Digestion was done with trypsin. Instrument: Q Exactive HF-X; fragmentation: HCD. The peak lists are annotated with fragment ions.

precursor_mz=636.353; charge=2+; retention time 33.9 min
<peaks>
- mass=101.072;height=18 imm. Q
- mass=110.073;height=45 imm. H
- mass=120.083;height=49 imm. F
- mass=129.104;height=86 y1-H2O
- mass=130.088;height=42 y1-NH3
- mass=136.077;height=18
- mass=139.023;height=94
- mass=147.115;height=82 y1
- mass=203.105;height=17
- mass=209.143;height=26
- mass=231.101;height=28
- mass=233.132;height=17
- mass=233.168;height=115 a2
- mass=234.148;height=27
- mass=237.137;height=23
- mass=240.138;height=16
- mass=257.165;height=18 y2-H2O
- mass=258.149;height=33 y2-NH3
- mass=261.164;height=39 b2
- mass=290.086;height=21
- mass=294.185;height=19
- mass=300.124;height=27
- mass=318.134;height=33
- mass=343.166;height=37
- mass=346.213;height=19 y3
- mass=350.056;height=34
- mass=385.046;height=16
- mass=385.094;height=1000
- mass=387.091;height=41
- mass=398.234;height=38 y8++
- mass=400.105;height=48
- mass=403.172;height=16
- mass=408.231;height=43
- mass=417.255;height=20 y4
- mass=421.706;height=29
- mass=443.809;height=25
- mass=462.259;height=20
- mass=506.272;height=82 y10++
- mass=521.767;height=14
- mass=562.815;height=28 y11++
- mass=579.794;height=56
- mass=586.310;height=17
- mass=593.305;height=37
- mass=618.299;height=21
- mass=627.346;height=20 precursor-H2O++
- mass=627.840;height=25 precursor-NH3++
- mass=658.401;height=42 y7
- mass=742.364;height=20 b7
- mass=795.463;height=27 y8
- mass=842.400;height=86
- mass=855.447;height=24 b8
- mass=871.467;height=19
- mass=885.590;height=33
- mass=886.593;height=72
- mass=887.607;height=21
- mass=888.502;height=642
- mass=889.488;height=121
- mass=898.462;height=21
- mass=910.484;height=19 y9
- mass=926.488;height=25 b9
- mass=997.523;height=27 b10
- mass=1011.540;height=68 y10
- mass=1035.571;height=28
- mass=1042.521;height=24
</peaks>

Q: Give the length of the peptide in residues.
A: Residues: 12.

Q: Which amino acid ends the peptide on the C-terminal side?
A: Lysine, K.

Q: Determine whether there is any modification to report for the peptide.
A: No reportable modification.

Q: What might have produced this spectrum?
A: FITDHGAIAAQK
Match confidence: confident
Other candidates: none